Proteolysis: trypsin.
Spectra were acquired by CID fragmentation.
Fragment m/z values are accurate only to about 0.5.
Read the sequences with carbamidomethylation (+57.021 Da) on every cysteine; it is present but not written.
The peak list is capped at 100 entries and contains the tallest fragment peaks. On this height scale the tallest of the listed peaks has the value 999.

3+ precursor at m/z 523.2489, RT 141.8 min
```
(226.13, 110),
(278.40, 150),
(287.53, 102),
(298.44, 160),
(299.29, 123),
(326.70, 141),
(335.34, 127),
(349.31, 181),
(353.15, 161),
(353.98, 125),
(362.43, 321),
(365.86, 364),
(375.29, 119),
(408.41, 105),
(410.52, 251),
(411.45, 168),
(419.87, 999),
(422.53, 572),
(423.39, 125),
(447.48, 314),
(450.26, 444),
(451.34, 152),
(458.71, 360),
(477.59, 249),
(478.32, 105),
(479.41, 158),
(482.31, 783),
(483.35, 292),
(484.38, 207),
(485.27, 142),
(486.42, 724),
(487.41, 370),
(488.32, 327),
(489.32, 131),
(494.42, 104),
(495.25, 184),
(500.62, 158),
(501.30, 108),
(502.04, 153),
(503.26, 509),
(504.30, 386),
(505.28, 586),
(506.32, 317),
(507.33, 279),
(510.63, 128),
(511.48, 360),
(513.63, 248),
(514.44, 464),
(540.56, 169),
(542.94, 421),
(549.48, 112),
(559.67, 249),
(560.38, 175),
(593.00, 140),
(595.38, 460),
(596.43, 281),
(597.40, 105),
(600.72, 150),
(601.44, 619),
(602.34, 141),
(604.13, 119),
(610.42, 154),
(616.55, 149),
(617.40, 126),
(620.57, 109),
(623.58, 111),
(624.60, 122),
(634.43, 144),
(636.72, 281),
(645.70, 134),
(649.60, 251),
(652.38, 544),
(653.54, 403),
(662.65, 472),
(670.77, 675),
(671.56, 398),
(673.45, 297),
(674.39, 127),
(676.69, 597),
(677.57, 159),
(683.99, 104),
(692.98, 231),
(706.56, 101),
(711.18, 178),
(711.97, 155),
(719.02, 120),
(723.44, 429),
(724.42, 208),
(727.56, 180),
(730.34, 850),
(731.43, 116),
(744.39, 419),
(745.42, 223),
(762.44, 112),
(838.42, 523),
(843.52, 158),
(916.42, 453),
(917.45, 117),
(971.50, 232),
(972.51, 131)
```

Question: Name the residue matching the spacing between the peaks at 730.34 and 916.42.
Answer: Gap: 186.08 | Match: tryptophan (W) | Residue mass: 186.08

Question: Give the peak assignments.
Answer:
  326.70 y6++
  349.31 y3
  365.86 b6++
  419.87 y7++
  450.26 y4
  451.34 y4 isotope
  458.71 b7++
  601.44 b10-H2O++ or b5
  610.42 b10++
  652.38 y6
  662.65 y11++
  719.02 y12++
  730.34 b6
  731.43 b6 isotope
  838.42 y7
  916.42 b7
  917.45 b7 isotope

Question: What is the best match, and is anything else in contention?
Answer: {"MLDQLEWMATAMK": 0.99}

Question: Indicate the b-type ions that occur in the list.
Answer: b6, b7 and b10.

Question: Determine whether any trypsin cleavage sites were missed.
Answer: No.

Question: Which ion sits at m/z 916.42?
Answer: m/z 916.42 corresponds to b7, i.e. the first 7 residues (MLDQLEW), charge 1+.

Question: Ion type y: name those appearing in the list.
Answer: y3, y4, y6, y7, y11 and y12.